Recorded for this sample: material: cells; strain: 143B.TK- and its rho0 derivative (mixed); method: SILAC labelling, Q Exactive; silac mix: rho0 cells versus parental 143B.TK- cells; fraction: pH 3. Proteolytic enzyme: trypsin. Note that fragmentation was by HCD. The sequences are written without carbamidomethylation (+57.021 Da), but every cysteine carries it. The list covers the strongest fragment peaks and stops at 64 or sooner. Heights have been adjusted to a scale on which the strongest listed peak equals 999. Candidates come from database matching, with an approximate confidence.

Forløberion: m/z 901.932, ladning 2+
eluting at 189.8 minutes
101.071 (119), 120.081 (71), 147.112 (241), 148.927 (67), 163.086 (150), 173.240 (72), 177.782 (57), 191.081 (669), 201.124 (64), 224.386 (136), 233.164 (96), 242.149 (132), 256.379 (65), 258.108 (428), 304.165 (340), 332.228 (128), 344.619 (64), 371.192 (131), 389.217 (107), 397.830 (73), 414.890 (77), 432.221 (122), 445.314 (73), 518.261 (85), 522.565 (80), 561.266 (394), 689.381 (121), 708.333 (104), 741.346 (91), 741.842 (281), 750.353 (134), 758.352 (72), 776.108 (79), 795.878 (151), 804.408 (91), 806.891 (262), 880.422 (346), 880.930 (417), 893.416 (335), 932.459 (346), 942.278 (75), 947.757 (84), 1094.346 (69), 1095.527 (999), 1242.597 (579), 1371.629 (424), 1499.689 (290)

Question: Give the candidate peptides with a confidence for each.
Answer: (carb)-FLQEFYQDDELGKK
Estimated probability: 99%

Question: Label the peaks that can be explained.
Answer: Q immonium 101.071, F immonium 120.081, y1 147.112, a1 163.086, b1 191.081, int. LQ 242.149, int. QE 258.108, b2 304.165, y3 332.228, int. LQE 371.192, b3 432.221, y4 445.314, int. LQEF 518.261, b4 561.266, y6 689.381, b5 708.333, y12-H2O^2 741.346, y12-NH3^2 741.842, y12^2 750.353, y7 804.408, y13^2 806.891, p-NH3^2 893.416, y8 932.459, y9 1095.527, y10 1242.597, y11 1371.629, y12 1499.689

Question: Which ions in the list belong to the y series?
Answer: y1, y3, y4, y6, y7, y8, y9, y10, y11, y12 and y13.